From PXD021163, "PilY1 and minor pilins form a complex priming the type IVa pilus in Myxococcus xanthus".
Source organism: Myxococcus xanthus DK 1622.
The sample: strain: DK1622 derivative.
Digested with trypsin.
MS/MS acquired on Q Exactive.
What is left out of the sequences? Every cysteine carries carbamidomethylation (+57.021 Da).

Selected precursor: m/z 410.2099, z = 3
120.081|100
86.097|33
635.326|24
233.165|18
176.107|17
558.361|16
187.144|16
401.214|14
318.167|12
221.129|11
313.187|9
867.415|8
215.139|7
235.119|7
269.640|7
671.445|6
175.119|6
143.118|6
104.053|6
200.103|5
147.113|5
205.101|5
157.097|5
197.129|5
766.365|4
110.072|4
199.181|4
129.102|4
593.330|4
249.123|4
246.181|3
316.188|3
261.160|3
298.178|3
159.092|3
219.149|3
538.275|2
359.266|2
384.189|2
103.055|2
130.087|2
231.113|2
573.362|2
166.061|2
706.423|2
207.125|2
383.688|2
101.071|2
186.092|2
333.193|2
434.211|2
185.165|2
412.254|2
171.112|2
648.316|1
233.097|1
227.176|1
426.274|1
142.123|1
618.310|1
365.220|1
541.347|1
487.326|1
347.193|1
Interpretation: FTITMPHPER
Match probability: 0.99
Alternative assignments: none close
Chemical formula: C55H85N15O15S; Calculated monoisotopic mass: 1227.6070 Da; Precursor mass error: +0.7 ppm; Backbone bonds with an ion: 7 of 9; Protein's organism: Myxococcus xanthus; Neutral mass: 1227.608 Da; Order taken from the database: F1-T2, P8-E9
Fragment assignments: imm. L/I (86.097), imm. M (104.053), imm. H (110.072), imm. F (120.081), y1 (175.119), internal-TI-CO (187.144), internal-TI-H2O (197.129), internal-TM-CO (205.101), internal-PH-CO (207.125), internal-TI (215.139), a2 (221.129), b2-H2O (231.113), internal-TM (233.097), internal-PH (235.119), b2 (249.123), y4^2 (269.640), internal-TIT-H2O (298.178), internal-TIT (316.188), y5^2 (318.167), y6^2 (383.688), y3-NH3 (384.189), y3 (401.214), y7^2 (434.211), y4 (538.275), y5 (635.326), y6 (766.365), y7 (867.415)
Another precursor seems to contribute: FLAQLVK, charge 2, m/z 409.76; its peaks: y1 (147.113), y2 (246.181), b2 (261.160), y3 (359.266), y4 (487.326), y5 (558.361), y6 (671.445)